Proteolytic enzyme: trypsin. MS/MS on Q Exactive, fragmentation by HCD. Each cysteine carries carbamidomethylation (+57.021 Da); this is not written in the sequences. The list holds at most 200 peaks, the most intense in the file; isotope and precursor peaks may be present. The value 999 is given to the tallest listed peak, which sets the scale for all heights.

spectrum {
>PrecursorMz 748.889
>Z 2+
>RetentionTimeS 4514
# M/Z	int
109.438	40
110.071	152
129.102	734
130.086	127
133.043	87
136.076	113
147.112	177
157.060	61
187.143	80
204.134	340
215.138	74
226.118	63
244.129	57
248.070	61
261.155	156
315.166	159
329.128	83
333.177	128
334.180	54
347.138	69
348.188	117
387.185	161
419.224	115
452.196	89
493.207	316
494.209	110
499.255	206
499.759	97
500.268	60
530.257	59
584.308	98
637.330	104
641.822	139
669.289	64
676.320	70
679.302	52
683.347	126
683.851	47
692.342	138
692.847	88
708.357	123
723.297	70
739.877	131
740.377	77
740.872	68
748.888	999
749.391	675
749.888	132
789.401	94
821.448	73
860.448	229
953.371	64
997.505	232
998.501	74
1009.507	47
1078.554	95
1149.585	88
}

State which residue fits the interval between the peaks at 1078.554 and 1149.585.
A gap of 71.031 fits alanine (A), residue mass 71.037.

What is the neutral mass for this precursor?
By the relation M = (m/z − 1.00728) × 2, M is 1495.763 Da.

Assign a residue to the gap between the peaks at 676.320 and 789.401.
Difference 113.081, in line with leucine or isoleucine (L/I) (residue mass 113.084).

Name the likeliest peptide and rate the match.
* ITDGLHALQEASNK: almost certain

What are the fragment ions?
imm. H (110.07) | y1-H2O (129.10) | y1-NH3 (130.09) | y1 (147.11) | a2 (187.14) | b2 (215.14) | y2-NH3 (244.13) | y2 (261.16) | y3 (348.19) | b4 (387.19) | y4 (419.22) | y9 2+ (499.26) | y9 2+ isotope (499.76) | b5 (500.27) | y5-H2O (530.26) | y11 2+ (584.31) | b6 (637.33) | y12 2+ (641.82) | y6 (676.32) | y13-H2O 2+ (683.35) | y13-H2O 2+ isotope (683.85) | y13 2+ (692.34) | y13 2+ isotope (692.85) | b7 (708.36) | precursor-H2O 2+ (739.88) | precursor-H2O 2+ isotope (740.38) | precursor-H2O 2+ 2nd isotope (740.87) | precursor 2+ (748.89) | precursor 2+ isotope (749.39) | precursor 2+ 2nd isotope (749.89) | y7 (789.40) | b8 (821.45) | y8 (860.45) | y9 (997.51) | y9 isotope (998.50) | b10 (1078.55) | b11 (1149.59)

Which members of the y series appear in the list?
y1, y2, y3, y4, y6, y7, y8, y9, y11, y12 and y13.